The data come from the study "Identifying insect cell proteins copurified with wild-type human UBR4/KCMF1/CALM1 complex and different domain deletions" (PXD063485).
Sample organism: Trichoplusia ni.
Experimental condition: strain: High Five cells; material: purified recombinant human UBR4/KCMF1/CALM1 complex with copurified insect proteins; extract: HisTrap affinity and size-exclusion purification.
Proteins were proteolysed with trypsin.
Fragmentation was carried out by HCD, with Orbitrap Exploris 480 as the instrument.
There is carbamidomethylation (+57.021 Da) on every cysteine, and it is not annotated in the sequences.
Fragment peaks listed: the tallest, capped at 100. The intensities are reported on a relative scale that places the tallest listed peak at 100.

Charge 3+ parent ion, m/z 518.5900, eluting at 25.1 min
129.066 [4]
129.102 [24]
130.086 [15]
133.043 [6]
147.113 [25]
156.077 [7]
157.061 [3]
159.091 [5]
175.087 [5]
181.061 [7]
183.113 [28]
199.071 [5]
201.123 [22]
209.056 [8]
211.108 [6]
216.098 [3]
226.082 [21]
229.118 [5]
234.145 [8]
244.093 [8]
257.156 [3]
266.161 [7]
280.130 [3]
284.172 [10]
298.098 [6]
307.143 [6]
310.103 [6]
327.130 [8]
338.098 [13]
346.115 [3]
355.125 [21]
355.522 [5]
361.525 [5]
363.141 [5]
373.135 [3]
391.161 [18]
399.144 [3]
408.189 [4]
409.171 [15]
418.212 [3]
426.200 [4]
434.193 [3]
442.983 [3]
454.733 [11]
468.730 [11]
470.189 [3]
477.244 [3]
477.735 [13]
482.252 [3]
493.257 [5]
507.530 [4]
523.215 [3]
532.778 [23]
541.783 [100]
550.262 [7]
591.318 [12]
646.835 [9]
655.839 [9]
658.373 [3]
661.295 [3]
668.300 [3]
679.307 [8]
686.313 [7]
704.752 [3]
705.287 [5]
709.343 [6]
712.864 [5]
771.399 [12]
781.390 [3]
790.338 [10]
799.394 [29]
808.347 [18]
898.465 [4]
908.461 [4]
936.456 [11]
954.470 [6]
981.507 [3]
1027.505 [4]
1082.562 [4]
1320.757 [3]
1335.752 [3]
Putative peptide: ENEVPERESSLHK
Estimated probability: 0.99
Other contenders: none in contention
Modifications: none
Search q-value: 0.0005
From protein: Polypeptide N-acetylgalactosaminyltransferase (LOC113497274, A0A7E5VWR5)
Residues: 293-305
Protein's organism: Trichoplusia ni
Neutral mass: 1552.748 Da
Marked peaks: y1 +K at 147.113 | y2 +H at 284.172 | y8++ at 493.257 | y9 +P at 1082.562 | y9++ at 541.783 | y10++ +V at 591.318 | y11++ +E at 655.839 | y12++ +N at 712.864 | b2 +EN at 244.093 | b3 +E at 373.135 | y1-H2O at 129.102 | y1-NH3 at 130.086 | y2-H2O at 266.161 | y9-H2O++ at 532.778 | y11-H2O++ at 646.835 | b2-H2O at 226.082 | b3-H2O at 355.125 | a2 at 216.098 | internal PERESS at 686.313